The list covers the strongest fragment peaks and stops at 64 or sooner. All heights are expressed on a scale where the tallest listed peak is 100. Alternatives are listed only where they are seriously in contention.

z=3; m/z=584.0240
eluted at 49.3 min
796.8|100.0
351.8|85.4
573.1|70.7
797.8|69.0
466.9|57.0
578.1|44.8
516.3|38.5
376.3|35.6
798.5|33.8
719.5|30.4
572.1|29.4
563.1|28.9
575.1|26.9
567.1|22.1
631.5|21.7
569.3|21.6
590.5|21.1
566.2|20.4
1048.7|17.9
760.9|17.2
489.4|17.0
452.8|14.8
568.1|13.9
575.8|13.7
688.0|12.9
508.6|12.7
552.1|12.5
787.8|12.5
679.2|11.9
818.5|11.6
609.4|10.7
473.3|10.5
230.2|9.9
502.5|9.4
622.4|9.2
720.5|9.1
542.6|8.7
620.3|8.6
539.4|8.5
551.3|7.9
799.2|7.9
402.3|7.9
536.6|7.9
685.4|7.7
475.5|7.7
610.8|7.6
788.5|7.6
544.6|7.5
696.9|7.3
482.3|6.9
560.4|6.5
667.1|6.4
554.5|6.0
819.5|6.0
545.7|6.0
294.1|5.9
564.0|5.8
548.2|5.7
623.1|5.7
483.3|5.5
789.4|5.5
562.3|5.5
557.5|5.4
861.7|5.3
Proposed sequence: (tmt)-K(tmt)DTEVETLK(tmt), 0.99
Formula: C69[13C]12H139N14[15N]3O24 | Monoisotopic mass: 1749.0493 Da | Precursor error: +0.5 ppm | Matched intensity: 39% | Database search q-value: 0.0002 | Protein match: Protein zwilch homolog (ZWILCH, Q9H900) | Precursor neutral mass: 1749.050 Da | Residues whose order the peaks leave open: K1-D2
Fragment ions:
796.8|100.0 (none)
351.8|85.4 (b2++)
573.1|70.7 (none)
797.8|69.0 (none)
466.9|57.0 (b4++)
578.1|44.8 (precursor-H2O+++)
516.3|38.5 (b5++)
376.3|35.6 (y1)
798.5|33.8 (none)
719.5|30.4 (y4)
572.1|29.4 (b6-H2O++)
563.1|28.9 (none)
575.1|26.9 (none)
567.1|22.1 (none)
631.5|21.7 (b7++)
569.3|21.6 (none)
590.5|21.1 (y3)
566.2|20.4 (none)
1048.7|17.9 (y7)
760.9|17.2 (none)
489.4|17.0 (y2)
452.8|14.8 (none)
568.1|13.9 (none)
575.8|13.7 (none)
688.0|12.9 (b8++)
508.6|12.7 (none)
552.1|12.5 (none)
787.8|12.5 (none)
679.2|11.9 (none)
818.5|11.6 (y5)
609.4|10.7 (none)
473.3|10.5 (none)
230.2|9.9 (none)
502.5|9.4 (none)
622.4|9.2 (b7-H2O++)
720.5|9.1 (y4 13C)
542.6|8.7 (none)
620.3|8.6 (none)
539.4|8.5 (none)
551.3|7.9 (none)
799.2|7.9 (none)
402.3|7.9 (b3++)
536.6|7.9 (none)
685.4|7.7 (b2-NH3)
475.5|7.7 (none)
610.8|7.6 (none)
788.5|7.6 (none)
544.6|7.5 (none)
696.9|7.3 (none)
482.3|6.9 (none)
560.4|6.5 (none)
667.1|6.4 (none)
554.5|6.0 (none)
819.5|6.0 (y5 13C)
545.7|6.0 (none)
294.1|5.9 (none)
564.0|5.8 (none)
548.2|5.7 (none)
623.1|5.7 (none)
483.3|5.5 (none)
789.4|5.5 (none)
562.3|5.5 (none)
557.5|5.4 (none)
861.7|5.3 (none)

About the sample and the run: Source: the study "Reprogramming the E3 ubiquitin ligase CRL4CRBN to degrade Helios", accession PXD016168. The specimen is from Homo sapiens. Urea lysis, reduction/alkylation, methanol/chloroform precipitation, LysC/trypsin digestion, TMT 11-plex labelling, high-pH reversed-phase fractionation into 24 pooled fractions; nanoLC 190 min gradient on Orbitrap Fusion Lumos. Sample conditions: run type: fraction series; strain: Jurkat; material: cells; health: T-cell acute lymphoblastic leukemia cell line; time: 4 hours; tmt channels: vehicle (DMSO) x3, ALV1 1 µM, ALV2 1 µM; fraction: 23. Digestion was done with trypsin. Acquisition: CID on Orbitrap Fusion Lumos. Fragment masses are of low resolution, good to about 0.5 m/z.